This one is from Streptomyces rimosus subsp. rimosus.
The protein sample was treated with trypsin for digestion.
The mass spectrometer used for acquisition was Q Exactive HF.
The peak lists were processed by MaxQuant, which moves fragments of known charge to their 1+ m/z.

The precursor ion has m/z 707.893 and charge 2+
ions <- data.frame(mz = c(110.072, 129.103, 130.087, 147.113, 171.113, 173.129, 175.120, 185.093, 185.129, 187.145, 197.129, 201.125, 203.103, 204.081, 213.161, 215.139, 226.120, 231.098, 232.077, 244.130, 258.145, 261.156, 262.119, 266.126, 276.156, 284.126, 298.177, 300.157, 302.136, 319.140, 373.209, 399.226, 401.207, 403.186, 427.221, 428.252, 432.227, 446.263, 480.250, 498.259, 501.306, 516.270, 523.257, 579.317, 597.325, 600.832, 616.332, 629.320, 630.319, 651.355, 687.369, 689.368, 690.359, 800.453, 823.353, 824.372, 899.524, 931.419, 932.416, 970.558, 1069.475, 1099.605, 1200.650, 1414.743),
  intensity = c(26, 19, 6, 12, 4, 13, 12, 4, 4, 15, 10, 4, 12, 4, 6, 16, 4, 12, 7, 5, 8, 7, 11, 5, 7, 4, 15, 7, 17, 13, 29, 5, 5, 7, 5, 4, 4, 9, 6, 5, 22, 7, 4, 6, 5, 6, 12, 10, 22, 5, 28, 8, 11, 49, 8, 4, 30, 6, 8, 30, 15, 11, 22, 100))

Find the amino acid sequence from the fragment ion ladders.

With a charge of 2+, the precursor at m/z 707.893 amounts to 1413.771 Da as a neutral molecule.

From the C-terminus, the y series, with water plus one proton (19.018) as its origin:
y1 147.113: +128.095 = K
y2 276.156: +129.043 = E
y3 373.209: +97.053 = P
y4 501.306: +128.097 = K
y5 616.332: +115.026 = D
y6 687.369: +71.037 = A
y7 800.453: +113.084 = L/I
y8 899.524: +99.071 = V
y9 970.558: +71.034 = A
y10 1099.605: +129.047 = E
y11 1200.650: +101.045 = T
From the final y ion to the full peptide (MH+): 214.13 = possibly L/I + T (order not shown)

b fragments, read from the N-terminus, starting with one proton (1.007):
b2 215.139: +214.132 = possibly L/I + T (order not shown)
b ion 516.270: +301.131 = an unread stretch

Together the steps give <gap 214.132>TEAVLADKPEK, with each open stretch written as its mass. Mass does not tell L from I, so L stands for either.

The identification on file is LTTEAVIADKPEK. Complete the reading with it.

The gap of 214.132 is LT, calculated 214.132.
The whole peptide comes to 1413.772 Da, against 1413.771 measured.

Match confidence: high
Annotation:
147.113,y1
276.156,y2
373.209,y3
501.306,y4
616.332,y5
687.369,y6
800.453,y7
899.524,y8
970.558,y9
1099.605,y10
1200.650,y11
600.832,y11++
651.355,y12++
215.139,b2
516.270,b5
129.103,y1-H2O
130.087,y1-NH3
258.145,y2-H2O
197.129,b2-H2O
298.177,b3-H2O
427.221,b4-H2O
498.259,b5-H2O
597.325,b6-H2O
187.145,a2
171.113,int AV
185.093,int TT-H2O
185.129,int IA
203.103,int TT
213.161,int VI
231.098,int TE
244.130,int DK
284.126,int TEA-H2O
300.157,int EAV
302.136,int TEA
399.226,int VIAD
401.207,int TEAV
403.186,int TTEA
428.252,int IADK